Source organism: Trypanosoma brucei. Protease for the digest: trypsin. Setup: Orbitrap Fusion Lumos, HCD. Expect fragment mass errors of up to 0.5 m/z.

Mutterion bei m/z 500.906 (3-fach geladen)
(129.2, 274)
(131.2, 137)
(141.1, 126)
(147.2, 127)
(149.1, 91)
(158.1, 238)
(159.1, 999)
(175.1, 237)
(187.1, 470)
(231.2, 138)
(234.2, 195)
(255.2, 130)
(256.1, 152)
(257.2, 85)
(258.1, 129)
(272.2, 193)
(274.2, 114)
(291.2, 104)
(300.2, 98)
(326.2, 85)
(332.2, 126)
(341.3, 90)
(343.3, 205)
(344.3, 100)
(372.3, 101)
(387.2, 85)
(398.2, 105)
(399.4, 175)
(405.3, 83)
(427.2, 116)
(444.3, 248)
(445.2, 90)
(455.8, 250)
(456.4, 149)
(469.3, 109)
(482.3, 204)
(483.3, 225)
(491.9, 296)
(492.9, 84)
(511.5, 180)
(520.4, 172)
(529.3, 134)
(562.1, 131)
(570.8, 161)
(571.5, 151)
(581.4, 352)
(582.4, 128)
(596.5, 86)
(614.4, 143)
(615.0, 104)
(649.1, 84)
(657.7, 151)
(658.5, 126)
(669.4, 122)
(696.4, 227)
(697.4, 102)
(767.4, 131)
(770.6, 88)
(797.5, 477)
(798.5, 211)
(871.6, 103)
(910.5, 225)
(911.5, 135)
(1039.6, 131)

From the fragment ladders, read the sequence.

A neutral mass of 1499.696 Da follows from the precursor at m/z 500.906 with charge 3+.

y series from the C-terminal end, starting value H2O + H+ (19.018):
y1 175.1: +156.1 = R
y2 272.2: +97.1 = P
y3 343.3: +71.1 = A
y4 444.3: +101.0 = T
y5 581.4: +137.1 = H
y6 696.4: +115.0 = D
y7 797.5: +101.1 = T
y8 910.5: +113.0 = L/I
y9 1039.6: +129.1 = E
Spacing between the final y ion and MH+: 461.1 = a gap that this step does not resolve

b series, reading in from the N-terminus, initial value a proton (1.007):
b(n) 187.1: +186.1 = tentatively W, or A + D, or E + G, or S + V, order unknown
b(n) 274.2: +87.1 = S

The complement of y 1039.6 lies 187.9 from b 274.2: tentatively G + M, or S + T, order unknown

Result: [186.1 Da]S[187.9 Da]ELTDHTAPR, incomplete where a mass is shown. Any L could be I.

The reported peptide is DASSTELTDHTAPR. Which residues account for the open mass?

The gap of 186.1 is DA, calculated 186.064.
The gap of 187.9 is ST, calculated 188.080.
The whole peptide comes to 1499.685 Da, against 1499.696 measured.

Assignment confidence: 99%
Fragment annotation: 175.1 is y1, 272.2 is y2, 343.3 is y3, 444.3 is y4, 581.4 is y5, 291.2 is y5++, 696.4 is y6, 797.5 is y7, 399.4 is y7++, 910.5 is y8, 455.8 is y8++, 1039.6 is y9, 614.4 is y11++, 187.1 is b2, 274.2 is b3, 529.3 is b10++, 158.1 is y1-NH3, 255.2 is y2-NH3, 326.2 is y3-NH3, 256.1 is b3-H2O, 159.1 is a2, 520.4 is y9++ or b10-H2O++, 570.8 is y10++ or b11-H2O++, 445.2 is y4 13C, 582.4 is y5 13C, 697.4 is y6 13C, 798.5 is y7 13C, 911.5 is y8 13C